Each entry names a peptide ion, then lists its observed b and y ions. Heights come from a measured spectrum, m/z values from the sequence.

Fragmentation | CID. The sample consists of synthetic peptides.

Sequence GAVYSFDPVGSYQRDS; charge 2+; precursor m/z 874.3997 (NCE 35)
- 377.178,7 [y3]
- 391.198,4 [b4]
- 478.230,6 [b5]
- 505.237,8 [y4]
- 562.254,1 [y10++]
- 625.298,7 [b6]
- 635.789,1 [y11++]
- 668.300,18 [y5]
- 679.305,3 [y12++]
- 740.325,23 [b7]
- 755.332,19 [y6]
- 760.836,30 [y13++]
- 764.365,13 [b14++]
- 810.370,13 [y14++]
- 812.353,53 [y7]
- 821.878,22 [b15++]
- 837.378,1 [b8]
- 911.422,4 [y8]
- 936.446,30 [b9]
- 993.468,7 [b10]
- 1008.474,100 [y9]
- 1080.500,11 [b11]
- 1123.501,48 [y10]
- 1243.563,5 [b12]
- 1270.570,21 [y11]
- 1357.602,29 [y12]
- 1371.622,6 [b13]
- 1520.665,5 [y13]

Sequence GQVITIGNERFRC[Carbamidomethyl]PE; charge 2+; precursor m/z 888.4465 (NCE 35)
- 285.156,14 [b3]
- 398.240,6 [b4]
- 405.144,9 [y3]
- 497.232,2 [y7++]
- 499.287,9 [b5]
- 554.254,5 [y8++]
- 561.245,18 [y4]
- 582.764,7 [y9++]
- 608.328,1 [b11++]
- 612.372,7 [b6]
- 639.306,10 [y10++]
- 669.393,5 [b7]
- 686.378,100 [b12++]
- 689.830,15 [y11++]
- 708.313,56 [y5]
- 746.372,20 [y12++]
- 766.394,34 [b13++]
- 783.436,3 [b8]
- 795.906,23 [y13++]
- 814.920,23 [b14++]
- 859.936,3 [y14++]
- 864.414,46 [y6]
- 912.479,8 [b9]
- 993.457,7 [y7]
- 1068.580,30 [b10]
- 1107.500,3 [y8]
- 1164.521,15 [y9]
- 1215.648,9 [b11]
- 1277.606,5 [y10]
- 1371.749,6 [b12]
- 1378.653,9 [y11]
- 1491.737,2 [y12]

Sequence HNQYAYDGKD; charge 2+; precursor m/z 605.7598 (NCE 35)
- 252.109,17 [b2]
- 262.140,2 [y2]
- 319.161,45 [y3]
- 380.168,12 [b3]
- 416.180,3 [y7++]
- 434.188,14 [y4]
- 446.683,14 [b7++]
- 480.209,3 [y8++]
- 537.230,4 [y9++]
- 539.241,2 [b9++]
- 543.231,20 [b4]
- 597.251,75 [y5]
- 614.268,23 [b5]
- 668.289,14 [y6]
- 777.331,34 [b6]
- 831.352,16 [y7]
- 892.358,100 [b7]
- 949.380,44 [b8]
- 959.411,17 [y8]
- 1073.453,32 [y9]

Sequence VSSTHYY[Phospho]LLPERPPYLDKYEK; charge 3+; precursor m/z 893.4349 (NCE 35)
- 276.155,1 [y2]
- 439.219,8 [y3]
- 512.246,4 [b5]
- 516.215,1 [b8++]
- 567.314,17 [y4]
- 576.800,3 [y9++]
- 621.284,3 [b10++]
- 654.851,11 [y10++]
- 675.310,6 [b6]
- 682.341,2 [y5]
- 685.805,2 [b11++]
- 719.372,2 [y11++]
- 763.856,12 [b12++]
- 767.899,49 [y12++]
- 795.425,8 [y6]
- 812.382,4 [b13++]
- 824.441,12 [y13++]
- 860.908,100 [b14++]
- 918.339,5 [b7]
- 942.440,3 [b15++]
- 958.488,3 [y7]
- 998.982,5 [b16++]
- 1002.498,10 [y15++]
- 1031.423,10 [b8]
- 1055.541,2 [y8]
- 1056.495,27 [b17++]
- 1084.029,19 [y16++]
- 1120.543,7 [b18++]
- 1144.507,34 [b9]
- 1152.594,20 [y9]
- 1202.075,2 [b19++]
- 1203.083,3 [y18++]
- 1241.560,3 [b10]
- 1246.599,3 [y19++]
- 1266.596,8 [b20++]
- 1290.115,2 [y20++]
- 1370.603,3 [b11]
- 1437.737,1 [y11]
- 1526.704,2 [b12]
- 1534.790,3 [y12]

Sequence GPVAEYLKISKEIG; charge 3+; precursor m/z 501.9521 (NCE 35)
- 155.081,4 [b2]
- 254.150,5 [b3]
- 325.187,1 [b4]
- 387.740,3 [y7++]
- 444.282,2 [y8++]
- 446.261,1 [y4]
- 454.230,2 [b5]
- 486.282,2 [b9++]
- 525.813,6 [y9++]
- 533.293,3 [y5]
- 590.335,12 [y10++]
- 617.293,2 [b6]
- 625.853,78 [y11++]
- 646.377,5 [y6]
- 658.366,2 [b12++]
- 675.387,100 [y12++]
- 714.909,2 [b13++]
- 730.377,2 [b7]
- 858.472,1 [b8]